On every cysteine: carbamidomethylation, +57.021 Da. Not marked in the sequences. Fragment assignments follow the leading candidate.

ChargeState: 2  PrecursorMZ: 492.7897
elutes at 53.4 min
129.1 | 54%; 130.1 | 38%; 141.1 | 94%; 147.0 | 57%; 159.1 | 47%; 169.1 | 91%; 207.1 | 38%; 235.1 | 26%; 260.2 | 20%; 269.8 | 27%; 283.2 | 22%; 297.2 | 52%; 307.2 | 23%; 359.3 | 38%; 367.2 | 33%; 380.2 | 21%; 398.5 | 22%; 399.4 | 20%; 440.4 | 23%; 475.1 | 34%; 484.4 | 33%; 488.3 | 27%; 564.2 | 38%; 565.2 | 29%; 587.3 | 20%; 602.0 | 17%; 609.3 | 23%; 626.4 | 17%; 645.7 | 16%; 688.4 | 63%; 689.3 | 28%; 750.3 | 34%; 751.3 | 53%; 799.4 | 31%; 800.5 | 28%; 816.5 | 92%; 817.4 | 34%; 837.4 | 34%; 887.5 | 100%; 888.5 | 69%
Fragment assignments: y1 at 147.0; y2 at 260.2; y3 at 359.3; y4 at 488.3; y5 at 587.3; y6 at 688.4; y7 at 816.5; y8 at 887.5; b2 at 169.1; b3 at 297.2; b6 at 626.4; y1-H2O at 129.1; b4-H2O at 380.2; b6-NH3 at 609.3; a2 at 141.1; y6 isotope at 689.3; y7 isotope at 817.4; y8 isotope at 888.5
Candidates:
* PAQTVEVLK (secure)
Elemental formula: C44H77N11O14
Error: -0.3 ppm
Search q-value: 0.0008
Species: Danio rerio
Neutral mass: 983.565 Da
Order not fixed by the main ion series: none

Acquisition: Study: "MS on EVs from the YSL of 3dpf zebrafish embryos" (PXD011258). The specimen is from Danio rerio. Proteins were cut into peptides with trypsin. Measured on LTQ Orbitrap (HCD). Fragment tolerance: 0.5 m/z.